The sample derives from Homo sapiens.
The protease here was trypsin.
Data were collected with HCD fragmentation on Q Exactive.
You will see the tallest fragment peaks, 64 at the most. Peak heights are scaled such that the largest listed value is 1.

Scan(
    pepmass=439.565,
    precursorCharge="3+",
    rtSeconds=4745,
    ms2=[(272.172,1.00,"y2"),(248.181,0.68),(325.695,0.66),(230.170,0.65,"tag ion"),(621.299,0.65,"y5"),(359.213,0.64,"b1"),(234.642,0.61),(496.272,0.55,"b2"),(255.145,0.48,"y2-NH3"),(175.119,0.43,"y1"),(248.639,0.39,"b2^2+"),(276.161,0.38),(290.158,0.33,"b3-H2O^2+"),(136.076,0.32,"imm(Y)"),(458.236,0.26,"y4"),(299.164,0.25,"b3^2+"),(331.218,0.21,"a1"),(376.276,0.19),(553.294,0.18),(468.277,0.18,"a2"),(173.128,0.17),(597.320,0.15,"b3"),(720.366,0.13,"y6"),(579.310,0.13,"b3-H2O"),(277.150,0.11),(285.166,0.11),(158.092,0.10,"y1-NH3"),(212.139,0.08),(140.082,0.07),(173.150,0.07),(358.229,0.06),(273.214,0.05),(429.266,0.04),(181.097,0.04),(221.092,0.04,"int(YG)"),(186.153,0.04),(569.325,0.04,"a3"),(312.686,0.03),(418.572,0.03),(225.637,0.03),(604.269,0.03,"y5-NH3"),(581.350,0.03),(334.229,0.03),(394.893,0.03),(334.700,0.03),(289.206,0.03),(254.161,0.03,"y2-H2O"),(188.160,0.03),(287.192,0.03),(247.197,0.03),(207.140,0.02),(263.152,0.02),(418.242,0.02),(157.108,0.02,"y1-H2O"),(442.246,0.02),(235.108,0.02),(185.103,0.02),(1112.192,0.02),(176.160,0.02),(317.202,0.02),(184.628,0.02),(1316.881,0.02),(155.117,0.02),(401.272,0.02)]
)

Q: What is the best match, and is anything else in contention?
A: [TMT6plex]-EHTVYGEPR - 99%